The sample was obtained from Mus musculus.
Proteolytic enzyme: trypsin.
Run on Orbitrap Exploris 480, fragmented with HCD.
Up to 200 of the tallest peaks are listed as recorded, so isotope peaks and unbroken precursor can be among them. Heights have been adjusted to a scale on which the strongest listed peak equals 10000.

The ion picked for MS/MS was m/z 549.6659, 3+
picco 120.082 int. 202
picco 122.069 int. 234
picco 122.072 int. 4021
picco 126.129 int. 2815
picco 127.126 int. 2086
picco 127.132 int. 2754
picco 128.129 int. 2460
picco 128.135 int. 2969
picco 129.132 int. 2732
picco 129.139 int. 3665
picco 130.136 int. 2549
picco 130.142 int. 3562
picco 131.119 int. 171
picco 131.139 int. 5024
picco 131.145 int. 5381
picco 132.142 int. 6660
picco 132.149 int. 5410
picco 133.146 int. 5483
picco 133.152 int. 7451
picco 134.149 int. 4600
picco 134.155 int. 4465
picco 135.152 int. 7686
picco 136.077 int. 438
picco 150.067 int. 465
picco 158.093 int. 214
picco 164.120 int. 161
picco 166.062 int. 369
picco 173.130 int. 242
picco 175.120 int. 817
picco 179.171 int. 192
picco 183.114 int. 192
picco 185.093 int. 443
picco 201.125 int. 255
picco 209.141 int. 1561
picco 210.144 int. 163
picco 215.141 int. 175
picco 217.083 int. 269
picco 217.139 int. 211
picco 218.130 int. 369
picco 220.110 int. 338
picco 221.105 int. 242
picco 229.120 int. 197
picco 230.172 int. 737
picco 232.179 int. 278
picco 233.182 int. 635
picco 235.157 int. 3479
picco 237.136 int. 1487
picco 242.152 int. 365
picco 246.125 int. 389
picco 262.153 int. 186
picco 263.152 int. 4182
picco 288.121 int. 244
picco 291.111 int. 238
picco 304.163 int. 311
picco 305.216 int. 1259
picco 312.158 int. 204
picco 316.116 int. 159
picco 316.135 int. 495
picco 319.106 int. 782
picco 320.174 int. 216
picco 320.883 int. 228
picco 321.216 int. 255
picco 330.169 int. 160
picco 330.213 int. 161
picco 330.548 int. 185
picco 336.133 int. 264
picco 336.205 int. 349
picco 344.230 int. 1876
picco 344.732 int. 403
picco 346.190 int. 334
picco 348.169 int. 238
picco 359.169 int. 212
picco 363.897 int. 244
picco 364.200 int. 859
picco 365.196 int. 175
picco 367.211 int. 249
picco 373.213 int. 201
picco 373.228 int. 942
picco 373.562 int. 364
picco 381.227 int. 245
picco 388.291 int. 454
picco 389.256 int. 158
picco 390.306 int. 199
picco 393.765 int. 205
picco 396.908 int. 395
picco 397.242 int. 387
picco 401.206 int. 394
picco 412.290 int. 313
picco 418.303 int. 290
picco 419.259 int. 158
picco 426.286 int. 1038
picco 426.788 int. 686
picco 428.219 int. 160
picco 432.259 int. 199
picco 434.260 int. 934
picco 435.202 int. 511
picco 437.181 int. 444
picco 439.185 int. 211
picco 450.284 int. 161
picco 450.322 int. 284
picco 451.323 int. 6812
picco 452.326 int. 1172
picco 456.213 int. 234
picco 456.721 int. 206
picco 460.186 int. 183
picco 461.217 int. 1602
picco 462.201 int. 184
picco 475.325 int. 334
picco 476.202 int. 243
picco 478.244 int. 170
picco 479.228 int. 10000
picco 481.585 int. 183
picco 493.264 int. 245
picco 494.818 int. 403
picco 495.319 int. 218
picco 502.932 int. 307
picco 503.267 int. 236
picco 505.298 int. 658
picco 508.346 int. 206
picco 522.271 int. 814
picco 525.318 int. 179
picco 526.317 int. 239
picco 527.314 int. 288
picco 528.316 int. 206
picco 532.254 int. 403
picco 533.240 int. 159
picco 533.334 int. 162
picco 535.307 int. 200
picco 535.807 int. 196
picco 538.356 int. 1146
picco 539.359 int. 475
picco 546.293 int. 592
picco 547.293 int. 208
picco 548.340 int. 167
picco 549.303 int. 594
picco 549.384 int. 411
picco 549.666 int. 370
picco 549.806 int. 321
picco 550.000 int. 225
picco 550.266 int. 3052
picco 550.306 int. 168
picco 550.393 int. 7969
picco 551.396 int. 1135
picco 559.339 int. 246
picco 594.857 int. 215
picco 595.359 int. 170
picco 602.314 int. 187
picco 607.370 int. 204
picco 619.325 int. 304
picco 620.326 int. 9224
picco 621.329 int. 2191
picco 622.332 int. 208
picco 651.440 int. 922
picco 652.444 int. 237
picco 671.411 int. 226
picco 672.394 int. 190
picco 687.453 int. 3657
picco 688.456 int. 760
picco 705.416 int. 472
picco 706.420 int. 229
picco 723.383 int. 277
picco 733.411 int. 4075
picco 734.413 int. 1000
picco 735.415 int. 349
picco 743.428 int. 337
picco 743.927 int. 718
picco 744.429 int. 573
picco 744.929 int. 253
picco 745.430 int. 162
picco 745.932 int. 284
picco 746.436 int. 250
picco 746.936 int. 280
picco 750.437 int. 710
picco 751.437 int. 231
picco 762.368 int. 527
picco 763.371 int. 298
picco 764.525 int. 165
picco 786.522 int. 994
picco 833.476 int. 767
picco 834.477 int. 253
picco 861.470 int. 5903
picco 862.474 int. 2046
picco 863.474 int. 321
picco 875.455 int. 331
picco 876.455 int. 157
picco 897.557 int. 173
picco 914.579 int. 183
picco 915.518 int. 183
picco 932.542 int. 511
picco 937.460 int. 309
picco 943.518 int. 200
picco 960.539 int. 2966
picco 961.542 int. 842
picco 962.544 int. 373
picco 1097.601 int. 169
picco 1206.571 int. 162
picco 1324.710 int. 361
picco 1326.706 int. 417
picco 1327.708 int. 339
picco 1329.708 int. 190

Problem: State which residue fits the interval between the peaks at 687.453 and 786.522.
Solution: The residue matching the gap of 99.069 is valine (V), residue mass 99.068.

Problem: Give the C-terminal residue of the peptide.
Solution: Lysine (K)

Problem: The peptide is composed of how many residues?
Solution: Peptide length = 9 residues.

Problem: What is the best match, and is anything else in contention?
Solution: (tmtpro)-EADLQVHVK(tmtpro)
Conf.: almost certain

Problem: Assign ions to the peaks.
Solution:
- tag reporter, 126.129
- tag reporter, 127.126
- tag reporter, 127.132
- tag reporter, 128.129
- tag reporter, 128.135
- tag reporter, 129.132
- tag reporter, 129.139
- tag reporter, 130.136
- tag reporter, 130.142
- tag reporter, 131.139
- tag reporter, 131.145
- tag reporter, 132.142
- tag reporter, 132.149
- tag reporter, 133.146
- tag reporter, 133.152
- tag reporter, 134.149
- tag reporter, 134.155
- tag reporter, 135.152
- whole tag, 305.216
- internal VHV, 336.205
- y3^2, 344.230
- y3^2 M+1, 344.732
- internal QVH, 365.196
- y4^2, 393.765
- internal ADLQ, 428.219
- b1, 434.260
- y1, 451.323
- y1 M+1, 452.326
- b2, 505.298
- p^3, 549.666
- p^3 M+1, 550.000
- b3-18, 602.314
- y8^2, 607.370
- b3, 620.326
- b3 M+1, 621.329
- b3 M+2, 622.332
- y3, 687.453
- y3 M+1, 688.456
- a4, 705.416
- a4 M+1, 706.420
- b4, 733.411
- b4 M+1, 734.413
- b4 M+2, 735.415
- y4, 786.522
- a5, 833.476
- a5 M+1, 834.477
- b5, 861.470
- b5 M+1, 862.474
- b5 M+2, 863.474
- y5-17, 897.557
- y5, 914.579
- a6, 932.542
- b6-17, 943.518
- b6, 960.539
- b6 M+1, 961.542
- b6 M+2, 962.544
- b7, 1097.601

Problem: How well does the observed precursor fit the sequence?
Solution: theoretical_mz=549.6622; error=+6.7 ppm.